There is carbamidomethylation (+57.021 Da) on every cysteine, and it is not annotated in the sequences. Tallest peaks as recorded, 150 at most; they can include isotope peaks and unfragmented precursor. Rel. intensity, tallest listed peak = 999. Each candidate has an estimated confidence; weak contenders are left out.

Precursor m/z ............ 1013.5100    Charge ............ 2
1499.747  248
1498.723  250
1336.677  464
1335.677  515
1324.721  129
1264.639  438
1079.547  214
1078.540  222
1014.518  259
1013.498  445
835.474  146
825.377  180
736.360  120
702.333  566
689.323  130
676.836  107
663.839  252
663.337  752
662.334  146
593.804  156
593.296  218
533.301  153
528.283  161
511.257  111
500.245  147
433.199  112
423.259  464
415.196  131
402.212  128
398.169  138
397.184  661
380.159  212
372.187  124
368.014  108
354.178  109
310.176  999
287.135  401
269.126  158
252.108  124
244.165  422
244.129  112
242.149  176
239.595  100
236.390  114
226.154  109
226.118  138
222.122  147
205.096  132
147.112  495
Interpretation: [Carbamyl]-DKQLYAWNEGNQIIYK (prob. 99%)
PTMs: carbamylation on the N-terminus; Chemical formula: C92H136N24O28; Monoisotopic mass: 2024.9956 Da; Bonds covered: 10 of 15; Protein match: Olfactomedin-like protein 1 (OLFML1, Q6UWY5); Protein's organism: Homo sapiens; Order not fixed by the main ion series: D1-K2, N8-E9, G10-I13
Peak identities: y1+ 147.11; int QL 242.15; b2-H2O+ 269.13; b2+ 287.14; y2+ 310.18; b3-H2O+ 397.18; b3-NH3+ 398.17; b3+ 415.20; y3+ 423.26; b4-NH3+ 511.26; b4+ 528.28; y7+ 835.47; precursor++ 1013.50; y9+ 1078.54; y9+ iso1 1079.55; y10+ 1264.64; y11+ 1335.68; y11+ iso1 1336.68; y12+ 1498.72

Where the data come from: Sample organism: Homo sapiens. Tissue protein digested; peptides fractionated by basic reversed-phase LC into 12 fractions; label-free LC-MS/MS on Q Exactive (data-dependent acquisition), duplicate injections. Sample details: material: lung tissue; clinical group: adjacent non-tumor lung; method: label-free LC-MS/MS, Q Exactive, basic reversed-phase fractionation; fraction: bRPLC fraction 08. Protease for the digest: trypsin. Peptide fragmentation: HCD.